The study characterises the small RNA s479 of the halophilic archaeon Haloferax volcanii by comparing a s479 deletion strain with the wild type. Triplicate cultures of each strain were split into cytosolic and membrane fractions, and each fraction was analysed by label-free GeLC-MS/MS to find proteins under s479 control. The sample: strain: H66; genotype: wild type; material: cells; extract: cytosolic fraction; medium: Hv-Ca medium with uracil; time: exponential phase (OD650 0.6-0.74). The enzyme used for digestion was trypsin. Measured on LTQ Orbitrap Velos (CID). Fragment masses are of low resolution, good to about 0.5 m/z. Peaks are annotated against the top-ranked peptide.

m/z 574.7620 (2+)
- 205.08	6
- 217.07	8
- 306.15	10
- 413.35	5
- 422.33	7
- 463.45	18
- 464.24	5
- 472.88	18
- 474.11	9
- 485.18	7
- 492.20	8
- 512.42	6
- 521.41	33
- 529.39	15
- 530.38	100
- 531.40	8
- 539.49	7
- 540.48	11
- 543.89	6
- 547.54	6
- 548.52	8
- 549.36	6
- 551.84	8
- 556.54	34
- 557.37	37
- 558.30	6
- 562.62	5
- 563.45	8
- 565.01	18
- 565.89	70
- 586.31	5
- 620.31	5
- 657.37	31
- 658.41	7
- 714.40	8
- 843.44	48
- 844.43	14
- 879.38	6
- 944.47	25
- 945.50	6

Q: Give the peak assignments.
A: 205.08 is y_2, 306.15 is y_3, 472.88 is b_10 2+, 492.20 is y_5, 512.42 is b_5-NH3, 529.39 is b_5, 530.38 is b_11 2+, 565.89 is parent-H2O 2+, 586.31 is b_6, 620.31 is y_7, 657.37 is b_7, 658.41 is b_7 isotope, 714.40 is b_8, 843.44 is b_9, 844.43 is b_9 isotope, 879.38 is y_10, 944.47 is b_10, 945.50 is b_10 isotope

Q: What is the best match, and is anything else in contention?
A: LRDGSGAGETDA
Assignment confidence: very strong

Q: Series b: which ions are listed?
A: b5, b6, b7, b8, b9, b10 and b11.

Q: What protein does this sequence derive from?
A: Peptidase (JK351_05745, A0A8T5C1N6), residues 355 to 366.

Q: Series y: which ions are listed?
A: y2, y3, y5, y7 and y10.